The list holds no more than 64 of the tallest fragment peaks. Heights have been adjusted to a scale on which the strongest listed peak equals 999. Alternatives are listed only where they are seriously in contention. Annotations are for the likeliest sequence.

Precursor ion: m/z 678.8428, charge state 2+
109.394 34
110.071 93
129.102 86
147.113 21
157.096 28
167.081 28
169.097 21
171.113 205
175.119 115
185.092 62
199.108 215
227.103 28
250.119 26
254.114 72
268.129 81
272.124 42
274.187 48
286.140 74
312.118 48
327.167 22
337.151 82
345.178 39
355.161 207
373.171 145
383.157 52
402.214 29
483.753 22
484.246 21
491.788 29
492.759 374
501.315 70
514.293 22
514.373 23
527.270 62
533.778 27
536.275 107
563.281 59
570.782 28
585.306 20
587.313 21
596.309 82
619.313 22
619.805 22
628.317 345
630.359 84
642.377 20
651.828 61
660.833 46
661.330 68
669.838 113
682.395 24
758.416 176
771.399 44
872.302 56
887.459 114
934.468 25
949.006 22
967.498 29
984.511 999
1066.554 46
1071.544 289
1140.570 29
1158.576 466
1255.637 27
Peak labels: [(175.119, "y1 +R"), (274.187, "y2 +V"), (501.315, "y4 +NI"), (630.359, "y5 +E"), (758.416, "y6 +Q"), (887.459, "y7 +E"), (984.511, "y8 +P"), (492.759, "y8^2"), (1071.544, "y9 +S"), (536.275, "y9^2"), (1158.576, "y10 +S"), (1255.637, "y11 +P"), (628.317, "y11^2"), (199.108, "b2 +TP"), (286.140, "b3 +S"), (373.171, "b4 +S"), (483.753, "y8-H2O^2"), (484.246, "y8-NH3^2"), (527.270, "y9-H2O^2"), (1140.570, "y10-H2O"), (570.782, "y10-H2O^2"), (619.313, "y11-H2O^2"), (619.805, "y11-NH3^2"), (268.129, "b3-H2O"), (355.161, "b4-H2O"), (171.113, "a2"), (345.178, "a4"), (669.838, "precursor-H2O^2"), (157.096, "int. PS-CO"), (167.081, "int. PS-H2O"), (185.092, "int. PS"), (227.103, "int. PE"), (254.114, "int. PSS-H2O"), (272.124, "int. PSS")]
Top hit: TPSSPEQENIVR
Certainty: secure
Molecular formula: C56H93N17O22
Calculated mass: 1355.6681 Da
Backbone bonds with an ion: 10 of 11
From protein: 4-alpha-glucanotransferase (Amuc_1621, B2ULZ7)
Protein's organism: Akkermansia muciniphila
Order taken from the database: N9-I10

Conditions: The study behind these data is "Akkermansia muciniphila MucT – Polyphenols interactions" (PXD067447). The biological source of the sample is Akkermansia muciniphila ATCC BAA-835. Sample conditions: strain: MucT (ATCC BAA-835); material: cells; medium: basal medium; treatment: vehicle control; time: 21 h. enzyme=trypsin. MS instrument: Orbitrap Exploris 480 | fragmentation: HCD.